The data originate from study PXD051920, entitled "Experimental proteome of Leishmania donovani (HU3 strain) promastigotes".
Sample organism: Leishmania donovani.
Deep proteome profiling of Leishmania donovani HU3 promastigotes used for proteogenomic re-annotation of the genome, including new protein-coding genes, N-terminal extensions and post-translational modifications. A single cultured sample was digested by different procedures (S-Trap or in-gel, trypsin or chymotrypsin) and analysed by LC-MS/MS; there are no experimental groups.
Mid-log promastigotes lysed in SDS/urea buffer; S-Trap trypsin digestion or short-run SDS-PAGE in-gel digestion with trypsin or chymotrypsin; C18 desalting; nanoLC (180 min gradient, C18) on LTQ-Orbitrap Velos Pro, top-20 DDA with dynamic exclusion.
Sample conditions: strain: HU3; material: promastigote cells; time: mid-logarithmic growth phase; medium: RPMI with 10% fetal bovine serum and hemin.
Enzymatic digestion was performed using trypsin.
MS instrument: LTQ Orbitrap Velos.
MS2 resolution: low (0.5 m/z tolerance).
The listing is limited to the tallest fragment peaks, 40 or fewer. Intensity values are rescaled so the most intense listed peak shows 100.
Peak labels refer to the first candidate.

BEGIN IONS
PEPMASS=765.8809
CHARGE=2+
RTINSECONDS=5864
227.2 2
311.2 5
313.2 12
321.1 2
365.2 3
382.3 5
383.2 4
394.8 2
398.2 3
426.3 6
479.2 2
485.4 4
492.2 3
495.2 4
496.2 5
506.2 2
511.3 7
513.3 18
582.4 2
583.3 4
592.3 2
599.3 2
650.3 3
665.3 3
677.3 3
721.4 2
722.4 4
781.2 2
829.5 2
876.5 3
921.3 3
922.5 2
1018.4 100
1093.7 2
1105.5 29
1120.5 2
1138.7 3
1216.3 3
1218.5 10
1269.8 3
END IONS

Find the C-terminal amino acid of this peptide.
The residue is lysine (K).

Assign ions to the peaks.
492.2 y4 | 921.3 y8 | 1018.4 y9 +P | 1105.5 y10 +S | 1218.5 y11 +L | 313.2 b3 +ALQ | 426.3 b4 +L | 513.3 b5 +S | 1138.7 b11 | 495.2 b5-18 | 496.2 b5-17 | 592.3 b6-18 | 650.3 b7-17 | 1120.5 b11-18 | 398.2 a4 | 485.4 a5 | 582.4 a6 | 922.5 y8+i

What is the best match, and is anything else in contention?
ALQLSPGNEEVMDK (99%)

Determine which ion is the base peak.
Peak m/z 1018.4 -> y9: the last 9 residues (PGNEEVMDK), charge 1+.